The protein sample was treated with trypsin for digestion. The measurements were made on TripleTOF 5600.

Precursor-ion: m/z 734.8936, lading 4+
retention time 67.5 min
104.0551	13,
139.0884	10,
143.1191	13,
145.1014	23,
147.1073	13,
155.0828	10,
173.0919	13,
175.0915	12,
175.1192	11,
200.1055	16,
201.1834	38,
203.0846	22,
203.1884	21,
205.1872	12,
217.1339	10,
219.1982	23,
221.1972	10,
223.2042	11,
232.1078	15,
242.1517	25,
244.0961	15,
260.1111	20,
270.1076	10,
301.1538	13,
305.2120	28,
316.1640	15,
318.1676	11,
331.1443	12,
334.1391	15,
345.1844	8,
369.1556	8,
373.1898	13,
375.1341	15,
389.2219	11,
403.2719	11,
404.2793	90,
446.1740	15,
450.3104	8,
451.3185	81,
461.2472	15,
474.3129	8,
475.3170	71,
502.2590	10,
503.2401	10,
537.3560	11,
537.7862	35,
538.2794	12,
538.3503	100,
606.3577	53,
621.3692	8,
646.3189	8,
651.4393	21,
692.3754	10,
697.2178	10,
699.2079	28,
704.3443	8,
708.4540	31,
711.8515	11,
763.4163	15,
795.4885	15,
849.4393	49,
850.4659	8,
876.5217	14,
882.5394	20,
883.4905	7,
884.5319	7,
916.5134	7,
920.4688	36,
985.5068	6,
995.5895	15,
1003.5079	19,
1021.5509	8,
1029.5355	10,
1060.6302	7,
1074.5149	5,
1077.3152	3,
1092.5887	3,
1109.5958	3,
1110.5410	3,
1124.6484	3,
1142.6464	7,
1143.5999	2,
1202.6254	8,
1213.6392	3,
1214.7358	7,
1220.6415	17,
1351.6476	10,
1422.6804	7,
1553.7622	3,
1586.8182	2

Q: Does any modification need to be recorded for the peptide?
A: Yes. Present: an iTRAQ 8-plex tag on the N-terminus and an iTRAQ 8-plex tag on K22.

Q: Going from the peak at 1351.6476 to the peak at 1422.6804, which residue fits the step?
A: Here the gap is 71.0328, a match for alanine (A) with its residue mass of 71.0371.

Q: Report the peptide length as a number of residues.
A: Peptide length = 22 residues.

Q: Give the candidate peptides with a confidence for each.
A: [iTRAQ8plex]-VAMQDATAQMAMLQFISSGLSK[iTRAQ8plex], probability 0.99

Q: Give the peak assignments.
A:
104.0551 → M immonium
155.0828 → internal AT-H2O
173.0919 → internal AT
175.0915 → internal AM-CO
203.0846 → internal AM
242.1517 → internal LQ
305.2120 → cleaved tag
331.1443 → internal AMQ
373.1898 → internal MLQ
375.1341 → internal MQD
404.2793 → b1
451.3185 → y1
475.3170 → b2
538.3503 → y2
606.3577 → b3
651.4393 → y3
708.4540 → y4
795.4885 → y5
849.4393 → b5
850.4659 → y13-NH3^2+
920.4688 → b6
995.5895 → y7
1003.5079 → b7-H2O
1124.6484 → y8-H2O
1202.6254 → b9-H2O
1220.6415 → b9
1351.6476 → b10
1422.6804 → b11
1553.7622 → b12

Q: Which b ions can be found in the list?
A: b1, b2, b3, b5, b6, b9, b10, b11 and b12.